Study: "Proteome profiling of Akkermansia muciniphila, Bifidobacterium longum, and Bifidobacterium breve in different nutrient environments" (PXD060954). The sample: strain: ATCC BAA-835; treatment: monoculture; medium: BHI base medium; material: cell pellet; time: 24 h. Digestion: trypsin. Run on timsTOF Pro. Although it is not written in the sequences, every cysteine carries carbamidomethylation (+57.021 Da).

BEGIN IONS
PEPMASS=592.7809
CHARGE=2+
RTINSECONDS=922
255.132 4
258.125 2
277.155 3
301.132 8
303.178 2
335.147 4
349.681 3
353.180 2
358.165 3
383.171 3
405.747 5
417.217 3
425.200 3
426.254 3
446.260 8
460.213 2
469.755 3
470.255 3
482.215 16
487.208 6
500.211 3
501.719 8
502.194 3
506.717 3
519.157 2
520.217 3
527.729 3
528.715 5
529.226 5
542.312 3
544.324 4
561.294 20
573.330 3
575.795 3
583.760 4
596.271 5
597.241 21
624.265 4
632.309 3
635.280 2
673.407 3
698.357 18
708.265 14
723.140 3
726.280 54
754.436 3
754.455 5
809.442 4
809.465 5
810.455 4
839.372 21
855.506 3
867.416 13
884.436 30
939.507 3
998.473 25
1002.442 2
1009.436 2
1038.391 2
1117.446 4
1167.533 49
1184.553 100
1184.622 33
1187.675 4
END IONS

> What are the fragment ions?
  561.294 y5
  698.357 y6
  349.681 y6(2+)
  884.436 y7
  998.473 y8
  301.132 b2
  487.208 b3
  624.265 b4
  867.416 y7-NH3
  596.271 a4
  1184.553 precursor

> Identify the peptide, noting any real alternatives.
WNWHDGLTR
Estimated confidence: probable
Next best: none

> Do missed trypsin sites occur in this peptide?
It has none.

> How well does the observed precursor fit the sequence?
That is an error of -4.3 ppm, since the calculated m/z is 592.7834.

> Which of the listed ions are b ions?
b2, b3 and b4.